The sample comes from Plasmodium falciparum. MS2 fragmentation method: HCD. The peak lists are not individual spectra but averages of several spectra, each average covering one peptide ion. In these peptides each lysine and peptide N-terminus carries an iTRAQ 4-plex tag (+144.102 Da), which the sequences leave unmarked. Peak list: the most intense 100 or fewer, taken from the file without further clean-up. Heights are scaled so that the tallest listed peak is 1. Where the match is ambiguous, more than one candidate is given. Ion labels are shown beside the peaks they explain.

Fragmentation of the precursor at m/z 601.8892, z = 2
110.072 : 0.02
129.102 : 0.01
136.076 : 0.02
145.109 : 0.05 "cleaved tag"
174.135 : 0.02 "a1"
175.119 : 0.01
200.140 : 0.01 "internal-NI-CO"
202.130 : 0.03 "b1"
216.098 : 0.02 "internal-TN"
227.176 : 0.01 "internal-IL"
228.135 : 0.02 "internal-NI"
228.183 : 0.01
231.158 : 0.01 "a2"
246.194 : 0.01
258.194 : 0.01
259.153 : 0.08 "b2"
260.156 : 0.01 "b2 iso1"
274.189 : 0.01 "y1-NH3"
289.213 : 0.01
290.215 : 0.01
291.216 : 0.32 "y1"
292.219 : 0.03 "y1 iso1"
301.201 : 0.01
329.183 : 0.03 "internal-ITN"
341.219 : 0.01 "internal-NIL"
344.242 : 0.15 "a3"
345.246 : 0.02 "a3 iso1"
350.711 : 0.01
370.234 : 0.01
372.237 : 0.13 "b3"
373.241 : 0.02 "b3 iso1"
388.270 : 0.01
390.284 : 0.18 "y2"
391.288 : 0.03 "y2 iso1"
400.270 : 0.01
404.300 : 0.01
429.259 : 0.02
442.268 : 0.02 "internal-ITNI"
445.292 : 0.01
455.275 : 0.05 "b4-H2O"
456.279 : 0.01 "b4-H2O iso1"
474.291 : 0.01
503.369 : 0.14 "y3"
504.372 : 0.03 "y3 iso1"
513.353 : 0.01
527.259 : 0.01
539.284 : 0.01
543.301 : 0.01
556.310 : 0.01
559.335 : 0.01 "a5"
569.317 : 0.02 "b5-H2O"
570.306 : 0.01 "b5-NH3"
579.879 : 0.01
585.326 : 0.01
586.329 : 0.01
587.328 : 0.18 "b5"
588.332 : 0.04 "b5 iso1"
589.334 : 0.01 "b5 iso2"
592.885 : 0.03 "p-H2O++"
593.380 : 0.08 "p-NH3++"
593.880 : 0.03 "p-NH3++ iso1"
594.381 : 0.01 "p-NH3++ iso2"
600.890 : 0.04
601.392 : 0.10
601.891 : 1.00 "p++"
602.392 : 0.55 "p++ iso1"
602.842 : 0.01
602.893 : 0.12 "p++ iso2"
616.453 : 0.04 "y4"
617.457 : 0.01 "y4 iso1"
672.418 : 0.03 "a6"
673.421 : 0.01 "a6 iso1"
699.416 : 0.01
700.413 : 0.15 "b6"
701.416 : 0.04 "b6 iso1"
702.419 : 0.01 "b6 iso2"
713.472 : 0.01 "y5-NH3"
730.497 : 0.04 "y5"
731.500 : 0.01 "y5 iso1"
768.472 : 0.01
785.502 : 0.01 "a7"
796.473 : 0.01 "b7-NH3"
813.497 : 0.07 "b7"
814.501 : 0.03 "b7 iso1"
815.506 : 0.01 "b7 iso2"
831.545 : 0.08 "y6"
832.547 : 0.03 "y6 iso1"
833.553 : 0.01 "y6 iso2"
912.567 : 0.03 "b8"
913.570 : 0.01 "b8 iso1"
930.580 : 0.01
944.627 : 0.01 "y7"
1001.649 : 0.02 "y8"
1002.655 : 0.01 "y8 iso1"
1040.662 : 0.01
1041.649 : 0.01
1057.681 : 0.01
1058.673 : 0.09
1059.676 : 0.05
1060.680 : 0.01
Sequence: GGITNILVK (confidence 0.99)
Modified residues: only the fixed ones | Elemental formula: C49[13C]6H99N13[15N]2O14 | Calculated mass: 1201.7638 Da | Share of listed intensity explained: 88%